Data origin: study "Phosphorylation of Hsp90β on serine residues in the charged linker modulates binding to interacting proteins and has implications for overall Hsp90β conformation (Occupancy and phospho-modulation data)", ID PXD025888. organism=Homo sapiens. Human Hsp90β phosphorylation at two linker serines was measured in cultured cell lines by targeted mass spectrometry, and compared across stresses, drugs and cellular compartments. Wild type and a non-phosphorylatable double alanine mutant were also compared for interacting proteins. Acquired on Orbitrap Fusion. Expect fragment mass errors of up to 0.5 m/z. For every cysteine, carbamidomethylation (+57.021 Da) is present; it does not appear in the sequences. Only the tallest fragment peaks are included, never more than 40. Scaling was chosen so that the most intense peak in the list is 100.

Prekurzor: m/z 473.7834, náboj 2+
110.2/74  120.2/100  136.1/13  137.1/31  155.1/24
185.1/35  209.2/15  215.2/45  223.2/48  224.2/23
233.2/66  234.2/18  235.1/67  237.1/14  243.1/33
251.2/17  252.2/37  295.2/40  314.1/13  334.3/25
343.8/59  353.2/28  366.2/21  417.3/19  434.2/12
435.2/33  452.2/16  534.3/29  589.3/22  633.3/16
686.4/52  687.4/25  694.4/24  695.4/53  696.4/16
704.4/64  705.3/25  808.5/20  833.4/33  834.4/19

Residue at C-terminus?
Residue: lysine (K).

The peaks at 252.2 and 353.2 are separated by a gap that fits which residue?
The spacing of 101.0 matches threonine (T), whose residue mass is 101.0.

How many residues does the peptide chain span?
Residue count: 8.

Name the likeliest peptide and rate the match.
LFPHVTPK[Label:13C(6)15N(2)] (99%)

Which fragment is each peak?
{"immonium H": 110.2, "immonium F": 120.2, "y(1)-H2O": 137.1, "y(1)": 155.1, "a(2)": 233.2, "y(2)-NH3": 235.1, "b(2)-H2O": 243.1, "y(2)": 252.2, "y(5)^2": 295.2, "y(6)^2": 343.8, "y(3)": 353.2, "y(7)^2": 417.3, "y(4)-H2O": 434.2, "y(4)": 452.2, "y(5)": 589.3, "y(6)": 686.4, "y(6) 13C": 687.4, "b(6)": 695.4, "b(6) 13C": 696.4, "y(7)": 833.4, "y(7) 13C": 834.4}

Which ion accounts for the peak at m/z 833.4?
Identity of m/z 833.4: y(7) - the last 7 residues (FPHVTPK), charge 1+.

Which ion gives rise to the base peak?
m/z 120.2 corresponds to immonium F, i.e. the immonium ion of phenylalanine.

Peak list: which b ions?
b6.